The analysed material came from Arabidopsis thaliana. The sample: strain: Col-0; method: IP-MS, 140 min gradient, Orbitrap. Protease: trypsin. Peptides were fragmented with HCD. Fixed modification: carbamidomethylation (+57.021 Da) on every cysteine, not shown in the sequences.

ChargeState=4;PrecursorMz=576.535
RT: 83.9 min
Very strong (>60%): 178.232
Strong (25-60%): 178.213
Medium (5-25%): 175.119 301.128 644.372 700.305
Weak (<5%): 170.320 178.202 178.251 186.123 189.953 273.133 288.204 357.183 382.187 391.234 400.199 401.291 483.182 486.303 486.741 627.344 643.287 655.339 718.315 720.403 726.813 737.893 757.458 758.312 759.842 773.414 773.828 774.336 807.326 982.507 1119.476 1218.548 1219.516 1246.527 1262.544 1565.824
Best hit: HYVEGGDAGNRENFINELIR, very high
PTMs: none; Chemical formula: C99H151N31O33; Calculated mass: 2302.1091 Da; Backbone bonds with an ion: 11 of 19; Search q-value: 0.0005; Protein's organism: Arabidopsis thaliana; Termini: one end was not made by the enzyme; Order taken from the database: H1-Y2, E4-G6, G9-N13, N16-E17
Ion assignments: {"644.372": "y5", "301.128": "b2", "700.305": "b13++", "175.119": "y1", "737.893": "y12++", "643.287": "b6", "273.133": "a2", "757.458": "y6", "758.312": "b7", "401.291": "y3", "382.187": "b3-H2O", "400.199": "b3", "773.414": "y13++", "774.336": "b14++ 13C", "627.344": "y5-NH3", "773.828": "b14++", "288.204": "y2"}